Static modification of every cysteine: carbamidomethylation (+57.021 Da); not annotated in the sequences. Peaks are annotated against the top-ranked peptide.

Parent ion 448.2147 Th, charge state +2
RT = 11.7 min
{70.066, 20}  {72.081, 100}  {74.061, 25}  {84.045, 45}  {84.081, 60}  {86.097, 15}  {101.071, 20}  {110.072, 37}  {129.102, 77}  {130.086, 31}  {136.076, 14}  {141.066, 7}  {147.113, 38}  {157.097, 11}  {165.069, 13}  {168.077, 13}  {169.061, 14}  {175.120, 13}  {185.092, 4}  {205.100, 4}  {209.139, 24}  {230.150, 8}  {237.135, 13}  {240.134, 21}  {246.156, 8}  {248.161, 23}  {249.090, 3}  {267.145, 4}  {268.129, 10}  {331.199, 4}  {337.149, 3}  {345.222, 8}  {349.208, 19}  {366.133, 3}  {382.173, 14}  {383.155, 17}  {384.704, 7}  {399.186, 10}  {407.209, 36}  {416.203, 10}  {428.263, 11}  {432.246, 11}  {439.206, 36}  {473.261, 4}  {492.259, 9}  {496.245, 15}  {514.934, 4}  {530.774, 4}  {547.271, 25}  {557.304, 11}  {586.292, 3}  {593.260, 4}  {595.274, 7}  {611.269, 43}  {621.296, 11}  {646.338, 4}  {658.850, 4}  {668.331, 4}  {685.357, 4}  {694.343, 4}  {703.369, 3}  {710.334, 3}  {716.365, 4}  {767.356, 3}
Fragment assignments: 147.113 -> y1 | 248.161 -> y2 | 349.208 -> y3 | 496.245 -> y4 | 611.269 -> y5 | 710.334 -> y6 | 767.356 -> y7 | 129.102 -> y1-H2O | 130.086 -> y1-NH3 | 230.150 -> y2-H2O | 331.199 -> y3-H2O | 432.246 -> y4-CH4SO | 547.271 -> y5-CH4SO | 593.260 -> y5-H2O | 646.338 -> y6-CH4SO | 168.077 -> b2-H2O | 169.061 -> b2-NH3 | 267.145 -> b3-H2O | 268.129 -> b3-NH3 | 382.173 -> b4-H2O | 383.155 -> b4-NH3 | 101.071 -> a1 | 439.206 -> p-H2O 2+ | 157.097 -> internal GV | 249.090 -> internal M[Oxidation]T | 72.081 -> imm(V) | 74.061 -> imm(T) | 84.045 -> imm(Q-NH3) | 84.081 -> imm(K-NH3)
Suggested sequence: QGVDM[Oxidation]TTK
Reliability: near certain
Elemental formula: C35H62N10O15S | Explained intensity: 66% | Bond coverage: 7 of 7 | Precursor neutral mass: 894.415 Da

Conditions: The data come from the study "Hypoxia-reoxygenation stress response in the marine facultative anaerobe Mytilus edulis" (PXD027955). The sample was sourced from Mytilus edulis. Conditions of this sample: material: digestive gland mitochondria; extract: phosphoprotein enrichment; treatment: hypoxia-reoxygenation (10 min anoxia, 15 min reoxygenation). Enzyme used for proteolysis: trypsin. The experiment used Q Exactive as its mass spectrometer.